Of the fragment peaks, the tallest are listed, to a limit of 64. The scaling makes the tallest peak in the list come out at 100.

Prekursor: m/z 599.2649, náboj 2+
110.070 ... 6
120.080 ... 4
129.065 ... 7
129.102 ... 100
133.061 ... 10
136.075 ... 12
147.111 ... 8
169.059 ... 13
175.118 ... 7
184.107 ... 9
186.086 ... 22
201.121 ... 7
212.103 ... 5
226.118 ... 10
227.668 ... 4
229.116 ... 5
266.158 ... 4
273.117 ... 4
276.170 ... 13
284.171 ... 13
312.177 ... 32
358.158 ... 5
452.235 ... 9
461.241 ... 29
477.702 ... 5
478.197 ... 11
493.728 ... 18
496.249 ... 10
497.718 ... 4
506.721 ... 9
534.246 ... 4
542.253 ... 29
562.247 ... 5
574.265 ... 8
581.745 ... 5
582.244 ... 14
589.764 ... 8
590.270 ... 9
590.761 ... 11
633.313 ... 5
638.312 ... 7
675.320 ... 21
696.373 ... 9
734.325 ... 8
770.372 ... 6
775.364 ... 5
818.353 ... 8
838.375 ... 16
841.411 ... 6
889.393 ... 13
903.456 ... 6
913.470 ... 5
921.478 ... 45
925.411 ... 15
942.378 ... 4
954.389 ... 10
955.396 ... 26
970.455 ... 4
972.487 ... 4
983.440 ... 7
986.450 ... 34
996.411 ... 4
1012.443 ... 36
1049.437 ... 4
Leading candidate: GQSSYTFDHR (prob. 99%)
Modifications: none; Formula: C51H72N16O18; Monoisotopic mass: 1196.5210 Da; Precursor error: -4.8 ppm; Intensity explained: 27%; Protein match: Galectin-10 (CLC, Q05315); Measured neutral mass: 1196.515 Da; Specificity: one end was not made by the enzyme; Residues whose order the peaks leave open: G1-Q2, F7-D8
Identified fragments: {"Imm-H": 110.070, "Imm-F": 120.080, "Imm-Y": 136.075, "b2-NH3": 169.059, "y1": 175.118, "b2": 186.086, "b3": 273.117, "y2": 312.177, "y8-H2O 2+": 497.718, "y8 2+": 506.721, "y9-NH3 2+": 562.247, "y4": 574.265, "y5": 675.320, "y6": 838.375, "y7": 925.411, "y8": 1012.443}

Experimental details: Source species: Homo sapiens. Protease for the digest: trypsin. Recorded with HCD fragmentation (instrument: Orbitrap Exploris 480).